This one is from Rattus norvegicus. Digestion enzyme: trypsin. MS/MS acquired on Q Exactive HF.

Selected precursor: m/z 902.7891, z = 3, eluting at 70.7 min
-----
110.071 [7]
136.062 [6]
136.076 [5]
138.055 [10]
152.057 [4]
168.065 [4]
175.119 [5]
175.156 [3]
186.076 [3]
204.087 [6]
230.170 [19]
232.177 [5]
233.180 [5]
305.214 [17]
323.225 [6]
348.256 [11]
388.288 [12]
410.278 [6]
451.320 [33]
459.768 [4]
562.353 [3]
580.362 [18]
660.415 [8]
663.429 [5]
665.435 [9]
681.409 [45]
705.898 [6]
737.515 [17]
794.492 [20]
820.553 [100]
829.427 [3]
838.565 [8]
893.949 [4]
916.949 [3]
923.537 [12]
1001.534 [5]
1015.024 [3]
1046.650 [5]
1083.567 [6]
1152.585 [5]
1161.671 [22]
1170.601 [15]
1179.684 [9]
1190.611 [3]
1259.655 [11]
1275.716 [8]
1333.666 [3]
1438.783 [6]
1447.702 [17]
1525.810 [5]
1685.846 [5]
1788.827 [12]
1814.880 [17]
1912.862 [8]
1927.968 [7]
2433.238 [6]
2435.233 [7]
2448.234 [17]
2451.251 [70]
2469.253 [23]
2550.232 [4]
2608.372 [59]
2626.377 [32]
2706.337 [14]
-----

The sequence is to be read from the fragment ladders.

Precursor neutral mass is 2705.345 Da (m/z 902.7891, charge state 3+).

y ladder, starting at 19.018 for water plus a proton, read from the C-terminus:
y1 451.320: +432.302 = K(+304.21)
y2 580.362: +129.042 = E
y3 681.409: +101.047 = T
y4 794.492: +113.083 = L/I
y5 923.537: +129.045 = E
y6 1083.567: +160.030 = C(+57.02)
y7 1170.601: +87.034 = S
y8 1333.666: +163.065 = Y
y ion 1447.702: +114.036 = possibly N, or G + G
y ion 1788.827: +341.125 = an unresolved gap
Interval from the last y ion to the full peptide (MH+): 917.53 = an unresolved gap

b ladder from the N-terminus, baseline proton = 1.007:
b1 737.515: +736.508 = K(+304.21) with the terminal +304.21
b ion 1259.655: +522.140 = an unresolved gap
b ion 1912.862: +653.207 = an unresolved gap

Given the precursor mass, the b ion at 737.515 and the y ion at 1788.827 break bonds that are 181.02 apart: T(+79.97)

Result: [+304.2071]-K[+304.2071]T[+79.9663](341.125 Da)(114.036 Da)YSC[+57.0215]ELTEK[+304.2071], incomplete where a mass is shown. Mass does not tell L from I, so L stands for either.

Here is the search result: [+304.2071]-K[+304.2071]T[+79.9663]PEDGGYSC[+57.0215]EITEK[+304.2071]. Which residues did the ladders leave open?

341.125: PED, 341.122 by calculation
114.036: GG, 114.043 by calculation
Peptide mass: 2705.344 Da (calculated).

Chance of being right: 99%
Ion assignments:
| m/z | ion |
|---|---|
| 451.320 | y1+ |
| 580.362 | y2+ |
| 681.409 | y3+ |
| 794.492 | y4+ |
| 923.537 | y5+ |
| 1083.567 | y6+ |
| 1170.601 | y7+ |
| 1333.666 | y8+ |
| 1447.702 | y10+ |
| 1788.827 | y13+ |
| 737.515 | b1+ |
| 459.768 | b2++ |
| 1259.655 | b5+ |
| 1912.862 | b11+ |
| 562.353 | y2-H2O+ |
| 1152.585 | y7-H2O+ |
| 820.553 | b2-H3PO4+ |
| 1046.650 | b4-H3PO4+ |
| 1161.671 | b5-H3PO4+ |
| 1275.716 | b7-H3PO4+ |
| 1438.783 | b8-H3PO4+ |
| 1525.810 | b9-H3PO4+ |
| 1685.846 | b10-H3PO4+ |
| 1814.880 | b11-H3PO4+ |
| 1927.968 | b12-H3PO4+ |
| 2706.337 | prec+ |
| 136.076 | immonium Y |
| 305.214 | cleaved tag |